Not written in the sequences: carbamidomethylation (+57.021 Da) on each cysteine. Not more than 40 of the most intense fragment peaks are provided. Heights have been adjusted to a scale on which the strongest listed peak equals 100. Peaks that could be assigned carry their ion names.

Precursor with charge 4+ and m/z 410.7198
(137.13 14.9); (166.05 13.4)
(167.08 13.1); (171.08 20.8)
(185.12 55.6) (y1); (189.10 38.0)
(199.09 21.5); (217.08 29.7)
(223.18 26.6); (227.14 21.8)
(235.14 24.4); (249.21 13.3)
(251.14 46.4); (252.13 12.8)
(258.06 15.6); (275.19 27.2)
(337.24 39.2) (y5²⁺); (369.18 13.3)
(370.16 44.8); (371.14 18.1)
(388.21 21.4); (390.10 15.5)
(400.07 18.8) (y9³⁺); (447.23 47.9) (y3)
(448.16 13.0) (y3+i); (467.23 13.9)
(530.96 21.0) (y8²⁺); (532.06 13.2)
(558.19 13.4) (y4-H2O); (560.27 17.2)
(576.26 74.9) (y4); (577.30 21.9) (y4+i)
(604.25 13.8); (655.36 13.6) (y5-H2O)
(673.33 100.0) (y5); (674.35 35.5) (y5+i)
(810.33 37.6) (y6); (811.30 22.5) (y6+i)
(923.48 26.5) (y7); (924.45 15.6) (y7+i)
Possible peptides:
  LSEIHHLHPEYVR[+10.0083] 0.99
Mods: a heavy SILAC label on R13; Formula: C68[13C]6H112N18[15N]4O20; Bond coverage: 8 of 12; Species: Homo sapiens; Precursor neutral mass: 1638.850 Da; Order taken from the database: L1-I4, Y11-V12

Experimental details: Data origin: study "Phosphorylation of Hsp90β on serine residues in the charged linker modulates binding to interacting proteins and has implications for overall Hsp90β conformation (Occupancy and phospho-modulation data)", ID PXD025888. The material is from Homo sapiens. Data were collected on Orbitrap Fusion. The fragment scans are low resolution (about ±0.5 m/z).